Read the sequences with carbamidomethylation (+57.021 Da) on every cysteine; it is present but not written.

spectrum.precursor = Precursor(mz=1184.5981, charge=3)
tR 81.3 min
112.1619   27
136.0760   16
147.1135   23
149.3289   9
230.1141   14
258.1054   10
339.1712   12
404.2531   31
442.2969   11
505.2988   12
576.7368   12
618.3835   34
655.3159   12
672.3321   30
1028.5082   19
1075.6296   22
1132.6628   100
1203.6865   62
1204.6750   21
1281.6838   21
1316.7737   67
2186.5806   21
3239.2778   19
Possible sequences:
  TQAGSQVWVAGCDVDQYAEGIIAGGSSIILTSAVK	90%
Precursor mass error: +3.1 ppm | Order not shown by the fragments: T1-Q2, A3-V7, W8-A10, G11-I21, G25-I29, S32-V34
Ions assigned:
m/z 136.0760: immonium Y
m/z 147.1135: y1
m/z 230.1141: b2
m/z 404.2531: y4
m/z 505.2988: y5
m/z 618.3835: y6
m/z 655.3159: b7-NH3
m/z 672.3321: b7
m/z 1028.5082: b10
m/z 1075.6296: y11
m/z 1132.6628: y12
m/z 1203.6865: y13
m/z 1316.7737: y14

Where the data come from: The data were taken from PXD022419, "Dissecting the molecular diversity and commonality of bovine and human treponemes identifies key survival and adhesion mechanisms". Sample conditions: organism: Treponema pedis; material: cell pellet. The digesting enzyme was trypsin. The data come from Q Exactive.